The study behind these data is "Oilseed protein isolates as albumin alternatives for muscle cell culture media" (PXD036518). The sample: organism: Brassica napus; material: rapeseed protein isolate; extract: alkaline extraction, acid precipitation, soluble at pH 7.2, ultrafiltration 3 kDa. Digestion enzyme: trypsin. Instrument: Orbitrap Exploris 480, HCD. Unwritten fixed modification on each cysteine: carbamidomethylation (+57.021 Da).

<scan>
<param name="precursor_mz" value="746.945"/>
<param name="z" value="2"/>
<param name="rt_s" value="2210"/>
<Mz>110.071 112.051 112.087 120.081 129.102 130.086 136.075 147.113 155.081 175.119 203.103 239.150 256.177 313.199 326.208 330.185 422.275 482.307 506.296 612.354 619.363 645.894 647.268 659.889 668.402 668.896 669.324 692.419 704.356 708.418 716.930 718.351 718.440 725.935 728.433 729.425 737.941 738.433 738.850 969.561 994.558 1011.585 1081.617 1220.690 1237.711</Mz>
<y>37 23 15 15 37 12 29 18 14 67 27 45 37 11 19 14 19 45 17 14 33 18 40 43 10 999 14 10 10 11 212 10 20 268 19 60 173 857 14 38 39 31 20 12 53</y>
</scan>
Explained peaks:
* 175.119 = y1+ +R
* 482.307 = y4+ +PPI
* 1237.711 = y11+
* 619.363 = y11++
* 256.177 = b2+ +VR
* 313.199 = b3+ +G
* 1011.585 = b9+
* 506.296 = b9++
* 659.889 = b12++ +PPI
* 692.419 = y6-NH3+
* 1220.690 = y11-NH3+
* 239.150 = b2-NH3+
* 994.558 = b9-NH3+
* 737.941 = precursor-H2O++
* 738.433 = precursor-NH3++
* 155.081 = GP internal
* 112.087 = R-NH3 immonium
* 120.081 = F immonium
Rank 1: VRGPFQVARPPIR 0.35; alternatively VRGPFQVARPPLR 0.35